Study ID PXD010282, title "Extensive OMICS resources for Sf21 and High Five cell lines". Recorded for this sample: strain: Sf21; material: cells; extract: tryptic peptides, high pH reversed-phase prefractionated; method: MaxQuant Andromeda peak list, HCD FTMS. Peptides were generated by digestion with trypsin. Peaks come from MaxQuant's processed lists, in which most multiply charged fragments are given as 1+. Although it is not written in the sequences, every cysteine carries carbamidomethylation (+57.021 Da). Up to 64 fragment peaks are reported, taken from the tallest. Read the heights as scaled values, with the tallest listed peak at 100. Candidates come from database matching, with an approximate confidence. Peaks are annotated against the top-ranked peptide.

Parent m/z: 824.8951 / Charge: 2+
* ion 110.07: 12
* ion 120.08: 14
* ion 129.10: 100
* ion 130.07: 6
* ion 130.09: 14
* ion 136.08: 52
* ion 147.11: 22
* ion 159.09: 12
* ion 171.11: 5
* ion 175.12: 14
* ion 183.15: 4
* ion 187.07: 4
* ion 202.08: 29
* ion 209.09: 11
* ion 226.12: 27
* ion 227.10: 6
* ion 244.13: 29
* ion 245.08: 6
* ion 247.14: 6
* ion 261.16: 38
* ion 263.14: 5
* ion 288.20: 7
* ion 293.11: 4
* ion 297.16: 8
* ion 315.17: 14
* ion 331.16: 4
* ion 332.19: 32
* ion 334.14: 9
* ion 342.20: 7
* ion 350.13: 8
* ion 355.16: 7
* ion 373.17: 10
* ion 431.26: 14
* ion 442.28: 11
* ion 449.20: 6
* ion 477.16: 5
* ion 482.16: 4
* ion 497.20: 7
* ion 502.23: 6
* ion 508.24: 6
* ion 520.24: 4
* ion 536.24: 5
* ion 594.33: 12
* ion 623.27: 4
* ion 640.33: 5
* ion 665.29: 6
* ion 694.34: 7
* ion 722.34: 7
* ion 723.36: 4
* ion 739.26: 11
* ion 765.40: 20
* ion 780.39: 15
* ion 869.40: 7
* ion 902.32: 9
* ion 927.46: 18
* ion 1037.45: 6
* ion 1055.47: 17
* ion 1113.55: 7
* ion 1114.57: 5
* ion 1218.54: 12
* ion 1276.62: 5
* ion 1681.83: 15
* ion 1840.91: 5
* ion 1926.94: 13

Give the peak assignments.
ion	m/z
imm F	120.08
y(1)-H2O	129.10
y(1)-NH3	130.09
imm Y	136.08
y(1)	147.11
internal-VA	171.11
internal-GE	187.07
b(2)-H2O	226.12
b(2)-NH3	227.10
b(2)	244.13
internal-DE	245.08
internal-VF	247.14
y(2)	261.16
internal-YV	263.14
internal-EY	293.11
y(3)-NH3	315.17
y(3)	332.19
internal-FGE	334.14
internal-GEY	350.13
b(3)-H2O	355.16
b(3)	373.17
y(4)	431.26
internal-GEYV	449.20
internal-FGEY	497.20
a(4)	508.24
b(4)	536.24
y(5)	594.33
b(5)	623.27
a(6)	694.34
b(6)	722.34
y(6)	723.36
y(7)	780.39
b(7)	869.40
y(8)	927.46
b(9)-H2O	1037.45
b(9)	1055.47
y(10)	1113.55
b(10)	1218.54
y(11)	1276.62

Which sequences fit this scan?
KDEYSVFGEYVANK, probability 99%